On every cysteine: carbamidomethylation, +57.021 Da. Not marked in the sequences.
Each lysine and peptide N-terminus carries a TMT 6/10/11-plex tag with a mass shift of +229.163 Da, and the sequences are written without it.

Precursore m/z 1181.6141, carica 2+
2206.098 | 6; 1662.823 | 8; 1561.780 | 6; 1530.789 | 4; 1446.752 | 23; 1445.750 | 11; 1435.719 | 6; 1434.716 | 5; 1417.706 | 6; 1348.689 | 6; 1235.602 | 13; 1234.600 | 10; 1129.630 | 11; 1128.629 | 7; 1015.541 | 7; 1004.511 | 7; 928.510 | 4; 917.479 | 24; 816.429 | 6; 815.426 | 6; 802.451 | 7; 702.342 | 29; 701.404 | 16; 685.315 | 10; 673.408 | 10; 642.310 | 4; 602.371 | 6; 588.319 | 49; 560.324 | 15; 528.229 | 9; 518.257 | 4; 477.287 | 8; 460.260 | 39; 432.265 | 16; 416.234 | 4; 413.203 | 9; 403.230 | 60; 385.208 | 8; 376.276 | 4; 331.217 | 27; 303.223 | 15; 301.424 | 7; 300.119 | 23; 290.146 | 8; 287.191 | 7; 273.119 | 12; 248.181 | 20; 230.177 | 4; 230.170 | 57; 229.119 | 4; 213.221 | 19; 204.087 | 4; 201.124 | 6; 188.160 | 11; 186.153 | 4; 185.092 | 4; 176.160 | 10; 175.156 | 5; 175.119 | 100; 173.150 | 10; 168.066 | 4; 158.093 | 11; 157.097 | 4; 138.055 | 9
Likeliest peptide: TEQLTDSTEISLLPSDIDR
Match confidence: high, 99%
Mods: only the fixed ones
Chemical formula: C97[13C]4H169N24[15N]O39
Monoisotopic mass: 2361.2114 Da
Mass error: +0.9 ppm
Explained intensity: 75%
Backbone bonds with an ion: 16 of 18
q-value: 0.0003
Precursor neutral mass: 2361.214 Da
Stretches of unproven order: T8-E9, P14-S15
Peak annotations: 175.119 = y1 +R, 290.146 = y2 +D, 403.230 = y3 +I, 518.257 = y4 +D, 702.342 = y6 +PS, 815.426 = y7 +L, 928.510 = y8 +L, 1015.541 = y9 +S, 1128.629 = y10 +I, 1445.750 = y13 +STE, 331.217 = b1 +T, 460.260 = b2 +E, 588.319 = b3 +Q, 701.404 = b4 +L, 802.451 = b5 +T, 917.479 = b6 +D, 1004.511 = b7 +S, 1234.600 = b9 +TE, 1434.716 = b11 +IS, 158.093 = y1-NH3, 273.119 = y2-NH3, 685.315 = y6-NH3, 303.223 = a1, 432.265 = a2, 560.324 = a3, 673.408 = a4, 157.097 = internal-PS-CO, 185.092 = internal-PS, 201.124 = internal-IS, 229.119 = internal-DI, 300.119 = internal-PSD, 413.203 = internal-LPSD, 528.229 = internal-PSDID, 230.170 = whole tag, 816.429 = y7 isotope, 1235.602 = b9 isotope, 1435.719 = b11 isotope

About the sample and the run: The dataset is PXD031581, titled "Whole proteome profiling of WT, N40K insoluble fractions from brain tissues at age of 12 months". Origin (species): Mus musculus. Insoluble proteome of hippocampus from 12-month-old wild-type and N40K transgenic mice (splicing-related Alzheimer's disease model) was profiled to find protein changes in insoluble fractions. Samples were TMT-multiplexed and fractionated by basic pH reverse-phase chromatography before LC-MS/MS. The sample: run type: fraction series; material: hippocampus; time: 12 months of age; extract: RIPA-insoluble fraction (8 M urea, 2% SDS); tmt mix: wild type and N40K transgenic; fraction: 29. Protein digestion was performed with trypsin. How were the spectra acquired? On Q Exactive HF, using HCD.